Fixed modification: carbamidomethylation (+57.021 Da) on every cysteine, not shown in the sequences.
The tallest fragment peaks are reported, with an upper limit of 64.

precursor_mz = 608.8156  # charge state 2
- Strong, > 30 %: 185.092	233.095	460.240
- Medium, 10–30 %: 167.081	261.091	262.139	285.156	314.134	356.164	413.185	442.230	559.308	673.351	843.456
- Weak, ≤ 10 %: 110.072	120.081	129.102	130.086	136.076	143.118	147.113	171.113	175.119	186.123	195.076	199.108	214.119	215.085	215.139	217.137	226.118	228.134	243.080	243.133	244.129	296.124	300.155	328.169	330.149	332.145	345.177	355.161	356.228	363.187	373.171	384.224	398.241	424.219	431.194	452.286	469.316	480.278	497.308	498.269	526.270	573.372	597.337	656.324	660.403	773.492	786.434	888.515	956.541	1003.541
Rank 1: EMLGINVPTDK 99%
Error: -0.2 ppm
Explained intensity: 77%
Order not shown by the fragments: E1-M2
Assigned peaks: 147.113 = y1 | 262.139 = y2 | 363.187 = y3 | 460.240 = y4 | 559.308 = y5 | 673.351 = y6 | 786.434 = y7 | 843.456 = y8 | 956.541 = y9 | 261.091 = b2 | 431.194 = b4 | 129.102 = y1-H2O | 130.086 = y1-NH3 | 244.129 = y2-H2O | 345.177 = y3-H2O | 442.230 = y4-H2O | 656.324 = y6-NH3 | 243.080 = b2-H2O | 356.164 = b3-H2O | 413.185 = b4-H2O | 526.270 = b5-H2O | 233.095 = a2 | 143.118 = int. LG-CO | 171.113 = int. LG | 186.123 = int. NV-CO | 199.108 = int. PT | 214.119 = int. NV | 228.134 = int. IN | 285.156 = int. GIN | 296.124 = int. PTD-H2O | 314.134 = int. PTD | 384.224 = int. GINV | 398.241 = int. LGIN

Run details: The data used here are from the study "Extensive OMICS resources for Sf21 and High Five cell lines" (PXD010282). Species in the dataset: Spodoptera frugiperda and Trichoplusia ni. Experimental condition: strain: Sf21; material: cells; extract: tryptic peptides, high pH reversed-phase prefractionated; method: MaxQuant Andromeda peak list, HCD FTMS. The protease here was trypsin. Note that fragments of known charge are reported as if singly charged.